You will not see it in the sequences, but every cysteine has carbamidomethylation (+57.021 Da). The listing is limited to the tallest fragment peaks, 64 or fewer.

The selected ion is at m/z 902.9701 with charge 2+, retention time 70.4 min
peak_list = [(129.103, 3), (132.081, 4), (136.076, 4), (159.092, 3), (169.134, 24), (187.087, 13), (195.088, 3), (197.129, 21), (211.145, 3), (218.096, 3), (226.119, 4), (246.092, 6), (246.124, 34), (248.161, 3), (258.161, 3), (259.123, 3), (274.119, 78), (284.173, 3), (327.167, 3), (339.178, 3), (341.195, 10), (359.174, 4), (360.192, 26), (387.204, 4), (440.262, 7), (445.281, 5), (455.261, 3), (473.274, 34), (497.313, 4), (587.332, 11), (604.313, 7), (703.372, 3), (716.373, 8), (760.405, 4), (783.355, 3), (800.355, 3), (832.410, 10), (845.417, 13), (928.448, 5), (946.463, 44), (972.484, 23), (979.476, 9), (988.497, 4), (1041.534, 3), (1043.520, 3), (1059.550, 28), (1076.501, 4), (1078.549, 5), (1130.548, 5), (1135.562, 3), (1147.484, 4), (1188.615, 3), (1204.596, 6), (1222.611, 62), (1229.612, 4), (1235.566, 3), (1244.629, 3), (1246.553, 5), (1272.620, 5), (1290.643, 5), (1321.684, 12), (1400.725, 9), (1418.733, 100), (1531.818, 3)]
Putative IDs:
  SWIPVYITEEFVGHK | almost certain
Mods: none
Precursor error: +3.4 ppm
Matched intensity: 76%
Backbone bonds with an ion: 12 of 14
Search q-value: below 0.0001
Measured neutral mass: 1803.926 Da
What each peak is: 1418.733 [y12], 274.119 [b2], 1222.611 [y10], 946.463 [y8], 473.274 [int. IPVY], 246.124 [a2], 1059.550 [y9], 360.192 [int. PVY], 169.134 [int. PV-CO], 197.129 [int. PV], 845.417 [y7], 1321.684 [y11], 587.332 [y5], 341.195 [y3], 1400.725 [y12-H2O], 716.373 [y6], 440.262 [y4], 1204.596 [y10-H2O], 928.448 [y8-H2O], 387.204 [b3], 136.076 [immonium Y], 703.372 [int. PVYITE], 284.173 [y2], 129.103 [y1-H2O], 1531.818 [y13], 195.088 [int. GH], 1041.534 [y9-H2O], 159.092 [immonium W], 211.145 [int. IP]

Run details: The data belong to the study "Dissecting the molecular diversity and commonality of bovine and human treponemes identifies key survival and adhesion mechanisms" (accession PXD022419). The sample: organism: Treponema phagedenis; material: cell pellet. Digested with trypsin. MS/MS acquired on Q Exactive.